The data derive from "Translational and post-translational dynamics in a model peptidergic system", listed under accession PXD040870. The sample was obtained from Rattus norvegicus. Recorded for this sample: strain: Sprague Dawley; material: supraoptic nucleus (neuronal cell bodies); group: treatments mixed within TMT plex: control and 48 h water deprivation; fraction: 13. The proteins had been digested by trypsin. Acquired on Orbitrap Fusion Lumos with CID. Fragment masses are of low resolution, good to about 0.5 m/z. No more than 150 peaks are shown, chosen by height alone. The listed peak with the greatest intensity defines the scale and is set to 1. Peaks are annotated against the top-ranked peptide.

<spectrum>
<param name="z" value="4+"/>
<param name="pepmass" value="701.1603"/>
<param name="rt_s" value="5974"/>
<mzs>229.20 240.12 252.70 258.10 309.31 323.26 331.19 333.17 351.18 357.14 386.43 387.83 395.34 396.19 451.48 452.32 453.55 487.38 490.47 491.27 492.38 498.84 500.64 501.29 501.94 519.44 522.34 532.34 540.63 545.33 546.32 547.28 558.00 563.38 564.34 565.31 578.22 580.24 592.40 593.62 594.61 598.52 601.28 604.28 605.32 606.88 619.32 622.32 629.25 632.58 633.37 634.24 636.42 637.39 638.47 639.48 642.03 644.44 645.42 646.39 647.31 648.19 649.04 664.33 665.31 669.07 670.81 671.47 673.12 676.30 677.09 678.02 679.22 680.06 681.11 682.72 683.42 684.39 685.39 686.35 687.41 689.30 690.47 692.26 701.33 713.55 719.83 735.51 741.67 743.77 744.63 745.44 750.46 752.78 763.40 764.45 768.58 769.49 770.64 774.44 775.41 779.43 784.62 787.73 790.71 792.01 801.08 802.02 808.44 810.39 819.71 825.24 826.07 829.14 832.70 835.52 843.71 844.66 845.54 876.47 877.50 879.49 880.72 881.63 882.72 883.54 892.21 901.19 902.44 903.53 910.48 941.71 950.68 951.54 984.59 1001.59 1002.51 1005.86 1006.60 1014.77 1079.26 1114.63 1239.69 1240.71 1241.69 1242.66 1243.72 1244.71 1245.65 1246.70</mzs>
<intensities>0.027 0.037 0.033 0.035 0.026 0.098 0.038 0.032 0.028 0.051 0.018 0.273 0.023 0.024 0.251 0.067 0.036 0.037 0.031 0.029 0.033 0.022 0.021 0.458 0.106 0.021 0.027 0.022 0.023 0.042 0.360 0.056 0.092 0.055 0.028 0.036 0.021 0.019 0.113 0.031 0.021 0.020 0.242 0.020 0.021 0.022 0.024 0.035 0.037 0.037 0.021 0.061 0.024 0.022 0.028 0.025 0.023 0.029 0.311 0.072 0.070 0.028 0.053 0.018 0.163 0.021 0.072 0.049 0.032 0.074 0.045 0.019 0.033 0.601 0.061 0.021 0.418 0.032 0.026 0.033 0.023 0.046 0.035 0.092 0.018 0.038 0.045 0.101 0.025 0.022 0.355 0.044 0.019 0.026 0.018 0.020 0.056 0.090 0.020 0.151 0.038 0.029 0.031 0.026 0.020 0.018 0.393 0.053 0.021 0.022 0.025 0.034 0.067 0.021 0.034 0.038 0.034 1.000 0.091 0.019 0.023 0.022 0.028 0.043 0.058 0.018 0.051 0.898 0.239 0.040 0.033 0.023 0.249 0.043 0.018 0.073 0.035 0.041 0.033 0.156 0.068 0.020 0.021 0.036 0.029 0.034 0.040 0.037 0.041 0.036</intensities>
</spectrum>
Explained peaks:
m/z 680.06: y8 2+
m/z 744.63: y9 2+ +E
m/z 801.08: y10 2+ +L
m/z 844.66: y11 2+ +S
m/z 901.19: y12 2+ +L
m/z 950.68: y13 2+ +V
m/z 1014.77: y14 2+ +Q
m/z 546.32: b2 +(+42.01)-AK(+304.21)
m/z 645.42: b3 +V
m/z 323.26: b3 2+
m/z 774.44: b4 +E
m/z 387.83: b4 2+
m/z 902.44: b5 +Q
m/z 1001.59: b6 +V
m/z 501.29: b6 2+
m/z 1114.63: b7 +L
m/z 558.00: b7 2+
m/z 683.42: b15 3+
m/z 735.51: y9-H2O 2+
m/z 592.40: b8-H2O 2+
m/z 601.28: b8 2+ or y12 3+
m/z 547.28: b2 isotope
m/z 646.39: b3 isotope
m/z 775.41: b4 isotope
m/z 1002.51: b6 isotope
Peptide candidates:
1. (+42.01)-AK(+304.21)VEQVLSLEPQHELK(+304.21)FR 0.99
Calculated monoisotopic mass: 2800.6096 Da | Backbone bonds with an ion: 10 of 17 | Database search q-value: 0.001 | Protein: Vesicle-associated membrane protein-associated protein B (Vapb, Q9Z269) | Location: 2-19 | Organism: Rattus norvegicus